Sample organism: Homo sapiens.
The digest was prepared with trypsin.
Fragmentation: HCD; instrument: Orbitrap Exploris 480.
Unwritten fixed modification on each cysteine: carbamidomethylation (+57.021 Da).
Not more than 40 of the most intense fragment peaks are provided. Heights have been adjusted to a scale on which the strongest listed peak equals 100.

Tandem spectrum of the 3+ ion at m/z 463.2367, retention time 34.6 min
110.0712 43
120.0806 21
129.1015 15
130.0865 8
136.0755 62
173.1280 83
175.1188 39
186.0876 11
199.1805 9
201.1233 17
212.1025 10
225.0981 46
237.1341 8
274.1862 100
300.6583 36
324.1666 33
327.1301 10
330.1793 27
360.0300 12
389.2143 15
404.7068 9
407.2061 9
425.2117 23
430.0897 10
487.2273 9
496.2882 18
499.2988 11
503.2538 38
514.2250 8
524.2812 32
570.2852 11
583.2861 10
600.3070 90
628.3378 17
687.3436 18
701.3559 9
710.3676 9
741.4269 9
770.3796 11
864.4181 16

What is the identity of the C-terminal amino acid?
Arginine (R).

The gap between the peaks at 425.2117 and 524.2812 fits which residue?
A gap of 99.0695 fits valine (V), residue mass 99.0684.

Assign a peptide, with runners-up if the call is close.
#1 SLSHVYTPNDVR, confident, 99%

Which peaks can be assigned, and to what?
immonium H at 110.0712 | immonium Y at 136.0755 | a2+ at 173.1280 | y1+ at 175.1188 | b2+ at 201.1233 | int(PN) at 212.1025 | int(SH) at 225.0981 | int(HV) at 237.1341 | y2+ at 274.1862 | y5++ at 300.6583 | int(SHV) at 324.1666 | int(PND) at 327.1301 | y3+ at 389.2143 | b4-H2O+ at 407.2061 | b4+ at 425.2117 | int(SHVY) at 487.2273 | a5+ at 496.2882 | y4+ at 503.2538 | b5+ at 524.2812 | y5-NH3+ at 583.2861 | y5+ at 600.3070 | b6+ at 687.3436 | y6+ at 701.3559 | b7-H2O+ at 770.3796 | y7+ at 864.4181

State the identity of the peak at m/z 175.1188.
It is y1+ at m/z 175.1188: the last residue (R), charge 1+.

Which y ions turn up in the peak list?
y1, y2, y3, y4, y5, y6 and y7.

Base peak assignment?
Identity of m/z 274.1862: y2+ - the last 2 residues (VR), charge 1+.

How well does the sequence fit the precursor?
The m/z calculates to 463.2370, so the error is -0.7 ppm.